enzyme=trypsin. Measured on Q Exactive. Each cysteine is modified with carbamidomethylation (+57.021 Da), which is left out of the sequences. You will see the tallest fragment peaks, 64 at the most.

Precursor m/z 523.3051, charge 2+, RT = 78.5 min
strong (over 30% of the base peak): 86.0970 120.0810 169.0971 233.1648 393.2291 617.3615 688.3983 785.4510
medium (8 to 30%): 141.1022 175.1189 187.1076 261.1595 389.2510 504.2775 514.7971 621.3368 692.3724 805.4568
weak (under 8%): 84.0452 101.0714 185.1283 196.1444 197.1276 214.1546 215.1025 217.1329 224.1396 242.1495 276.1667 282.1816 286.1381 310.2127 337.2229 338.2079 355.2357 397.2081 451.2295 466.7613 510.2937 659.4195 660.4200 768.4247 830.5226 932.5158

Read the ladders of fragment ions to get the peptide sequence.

Precursor (2+) at m/z 523.3051: neutral mass 1044.596 Da.

Reading from the C-terminal end, the y series starts at water plus a proton (19.018):
y1 175.1189: +156.1011 = R
y2 276.1667: +101.0478 = T
y3 389.2510: +113.0843 = L/I
y4 504.2775: +115.0265 = D
y5 617.3615: +113.0840 = L/I
y6 688.3983: +71.0368 = A
y7 785.4510: +97.0527 = P
y8 932.5158: +147.0648 = F
MH+ exceeds the last y ion by 113.09, corresponding to L/I

Peptide matched to the spectrum: IFPALDITR, computed mass 1044.597 Da. Telling L from I takes more than these masses.

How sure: 99%
Peak labels: 175.12 y1; 276.17 y2; 389.25 y3; 504.28 y4; 617.36 y5; 688.40 y6; 785.45 y7; 393.23 y7^2; 932.52 y8; 466.76 y8^2; 261.16 b2; 768.42 y7-NH3; 233.16 a2; 514.80 parent-NH3^2; 141.10 int PA-CO; 169.10 int PA; 185.13 int AL; 282.18 int PAL; 397.21 int PALD; 510.29 int PALDI; 86.10 immonium L/I; 120.08 immonium F
Further peaks fit a co-eluting peptide: QLIAGLFER (2+, m/z 523.80): 242.15 b2; 355.24 b3; 451.23 y3; 621.34 y5; 692.37 y6; 805.46 y7